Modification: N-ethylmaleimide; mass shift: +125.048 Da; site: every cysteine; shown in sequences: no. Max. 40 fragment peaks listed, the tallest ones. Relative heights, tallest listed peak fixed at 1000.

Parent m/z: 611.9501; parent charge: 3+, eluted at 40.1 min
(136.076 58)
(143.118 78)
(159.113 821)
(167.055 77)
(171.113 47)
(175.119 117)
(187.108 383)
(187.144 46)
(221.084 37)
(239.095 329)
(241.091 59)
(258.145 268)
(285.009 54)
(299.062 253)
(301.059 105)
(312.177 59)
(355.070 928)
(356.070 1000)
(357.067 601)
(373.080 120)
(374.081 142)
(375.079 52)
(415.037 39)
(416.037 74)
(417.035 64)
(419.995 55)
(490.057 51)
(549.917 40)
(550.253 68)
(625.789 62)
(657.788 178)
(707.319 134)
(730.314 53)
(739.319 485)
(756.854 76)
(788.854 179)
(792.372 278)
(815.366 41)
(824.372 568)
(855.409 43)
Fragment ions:
  175.119 y1
  312.177 y2
  855.409 y6
  657.788 y10++
  739.319 y11++
  788.854 y12++
  824.372 y13++
  549.917 y13+++
  187.108 b2
  258.145 b3
  625.789 y10-CH4SO++
  707.319 y11-CH4SO++
  730.314 y11-H2O++
  756.854 y12-CH4SO++
  792.372 y13-CH4SO++
  815.366 y13-H2O++
  159.113 a2
  143.118 internal-VA-CO
  171.113 internal-VA
  136.076 imm Y
  550.253 y13+++ isotope
Potential peptides: {"SVAVYSEQDKM[+15.9949]HMHR": "about even, 60%", "SVAVYSEQDKMHM[+15.9949]HR": "about even, 40%"}
Protein: Pyruvate carboxylase (Pcb, Q0E9E2) | Protein positions: 65-79 | Protein's organism: Drosophila melanogaster | Precursor neutral mass: 1832.828 Da

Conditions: The analysed material came from Drosophila melanogaster. Sample details: strain: S2R+; material: cells; genotype: control knockdown (lacZ dsRNA). Peptides were generated by digestion with trypsin. Mass spectrometer: Q Exactive Plus. Fragmentation method: HCD.